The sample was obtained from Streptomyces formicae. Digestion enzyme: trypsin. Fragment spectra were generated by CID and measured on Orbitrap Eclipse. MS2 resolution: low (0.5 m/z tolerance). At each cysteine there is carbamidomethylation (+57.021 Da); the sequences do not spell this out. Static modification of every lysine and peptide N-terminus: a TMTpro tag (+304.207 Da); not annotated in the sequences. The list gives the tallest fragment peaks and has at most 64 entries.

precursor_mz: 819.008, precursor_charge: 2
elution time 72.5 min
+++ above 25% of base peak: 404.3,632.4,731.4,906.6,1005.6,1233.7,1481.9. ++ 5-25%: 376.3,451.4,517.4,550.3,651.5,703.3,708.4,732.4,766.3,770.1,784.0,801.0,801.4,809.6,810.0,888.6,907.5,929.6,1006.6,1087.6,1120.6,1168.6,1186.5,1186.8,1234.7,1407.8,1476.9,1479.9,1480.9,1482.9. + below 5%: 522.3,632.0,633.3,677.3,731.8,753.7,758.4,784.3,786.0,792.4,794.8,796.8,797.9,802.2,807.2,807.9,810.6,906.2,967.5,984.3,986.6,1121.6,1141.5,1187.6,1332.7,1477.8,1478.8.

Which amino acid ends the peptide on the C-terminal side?
K = lysine.

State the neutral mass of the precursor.
Applying (m/z − 1.00728) × 2 yields 1636.001 Da.

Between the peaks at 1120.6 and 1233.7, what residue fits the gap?
The spacing comes out at 113.1. That corresponds to leucine or isoleucine (L/I), residue mass 113.1.

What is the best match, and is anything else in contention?
VLDVPTGTVK (99%)

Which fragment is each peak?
{"451.4": "y_1", "550.3": "y_2", "651.5": "y_3", "708.4": "y_4", "809.6": "y_5", "906.6": "y_6", "1005.6": "y_7", "1120.6": "y_8", "1233.7": "y_9", "404.3": "b_1", "517.4": "b_2", "632.4": "b_3", "731.4": "b_4", "929.6": "b_6", "986.6": "b_7", "1087.6": "b_8", "1186.8": "b_9", "792.4": "y_5-NH3", "888.6": "y_6-H2O", "1168.6": "b_9-H2O", "376.3": "a_1", "810.0": "precursor-H2O++", "633.3": "b_3 M+1", "907.5": "y_6 M+1", "1006.6": "y_7 M+1", "1121.6": "y_8 M+1", "1234.7": "y_9 M+1"}

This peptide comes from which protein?
RNA polymerase sigma-70 factor (KY5_4051, A0A291QBI9), residues 162 to 171.